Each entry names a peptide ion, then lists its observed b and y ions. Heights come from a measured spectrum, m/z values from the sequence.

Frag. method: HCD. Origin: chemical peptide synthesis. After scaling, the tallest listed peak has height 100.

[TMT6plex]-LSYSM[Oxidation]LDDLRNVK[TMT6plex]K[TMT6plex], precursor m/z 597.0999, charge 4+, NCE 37
343.254(6) b1
367.270(2) y2++
368.254(1) y5+++
376.276(5) y1
405.948(100) y6+++
416.805(3) y3++
430.286(5) b2
444.291(24) y7+++
473.826(7) y4++
520.328(2) y9+++
593.350(10) b3
608.419(4) y6++
665.932(2) y7++
680.382(5) b4
681.715(2) y13+++
779.988(1) y9++
827.417(2) b5
1005.558(1) b13++
1055.528(1) b7
1170.555(2) b8

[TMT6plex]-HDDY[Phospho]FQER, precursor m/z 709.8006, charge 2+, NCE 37
175.119(100) y1
304.162(19) y2
367.229(37) b1
411.663(2) y5++
420.660(36) b4++
432.220(8) y3
482.256(50) b2
494.194(6) b5++
558.223(7) b6++
579.289(13) y4
597.283(81) b3
622.745(3) b7++
822.318(58) y5
840.313(29) b4
937.345(38) y6
987.381(18) b5
1052.372(29) y7
1115.440(11) b6
1244.482(25) b7

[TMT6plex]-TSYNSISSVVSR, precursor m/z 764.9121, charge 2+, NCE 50
175.119(100) y1
262.151(27) y2
331.218(60) b1
361.219(12) y3
374.222(6) y7++
418.250(67) b2
460.288(7) y4
547.320(5) y5
581.313(49) b3
634.352(7) y6
695.356(68) b4
747.436(3) y7
782.388(48) b5
834.468(2) y8
895.472(7) b6
948.511(2) y9
982.504(5) b7
1198.606(2) y11

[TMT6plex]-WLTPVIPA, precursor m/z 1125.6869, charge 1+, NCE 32
187.108(8) y2
300.192(3) y3
416.250(41) b1
496.313(3) y5
529.334(59) b2
630.381(100) b3
727.434(2) b4
826.502(74) b5
939.586(53) b6

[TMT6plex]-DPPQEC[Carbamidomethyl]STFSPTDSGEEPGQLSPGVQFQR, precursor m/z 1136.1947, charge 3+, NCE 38
175.119(14) y1
303.178(8) y2
345.197(58) b1
416.227(4) y7++
442.250(9) b2
450.246(11) y3
578.305(20) y4
657.352(5) y12++
667.361(19) b4
677.373(3) y5
734.394(8) y6
796.404(22) b5
831.447(100) y7
918.479(54) y8
956.435(10) b6
1031.563(22) y9
1043.467(8) b7
1144.514(11) b8
1216.643(6) y11
1291.583(13) b9
1313.696(36) y12
1378.615(12) b10

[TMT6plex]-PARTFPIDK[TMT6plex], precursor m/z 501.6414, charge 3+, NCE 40
277.684(26) b3++
327.223(1) b1
328.208(13) b4++
351.223(12) y4++
376.276(100) y1
398.260(20) b2
401.742(12) b5++
424.758(1) y5++
450.269(19) b6++
491.303(79) y2
506.811(6) b7++
553.332(2) y7++
554.361(3) b3
564.324(39) b8++
588.851(2) y8++
604.387(40) y3
655.409(4) b4
701.440(76) y4
802.477(6) b5
848.508(12) y5
949.556(9) y6
1012.614(2) b7
1127.641(7) b8

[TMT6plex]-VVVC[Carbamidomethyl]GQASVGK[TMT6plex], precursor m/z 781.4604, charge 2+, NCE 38
329.239(100) b1
376.276(19) y1
428.307(81) b2
433.297(51) y2
527.375(31) b3
532.366(16) y3
619.398(25) y4
687.406(10) b4
690.435(16) y5
744.428(5) b5
818.493(3) y6
872.486(9) b6
875.515(14) y7
943.523(6) b7
1030.555(5) b8
1035.545(9) y8
1129.624(2) b9
1134.614(5) y9
1233.682(3) y10

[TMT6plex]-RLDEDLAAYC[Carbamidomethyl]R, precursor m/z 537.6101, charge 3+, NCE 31
175.119(13) y1
307.695(64) b3++
335.150(3) y2
372.216(11) b4++
429.730(100) b5++
486.272(13) b6++
498.213(10) y3
521.790(19) b7++
557.309(29) b8++
569.250(22) y4
614.382(1) b3
638.840(11) b9++
640.287(26) y5
718.856(5) b10++
753.371(37) y6
858.452(3) b5
868.398(7) y7
971.536(1) b6
997.441(19) y8
1042.573(1) b7
1113.610(3) b8

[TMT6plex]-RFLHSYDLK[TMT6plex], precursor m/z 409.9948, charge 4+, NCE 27
245.184(4) y2++
261.832(3) b4+++
290.843(6) b5+++
345.198(2) b6+++
376.276(99) y1
383.540(76) b7+++
392.245(28) b4++
435.761(36) b5++
489.360(26) y2
517.293(9) b6++
574.806(100) b7++
604.387(18) y3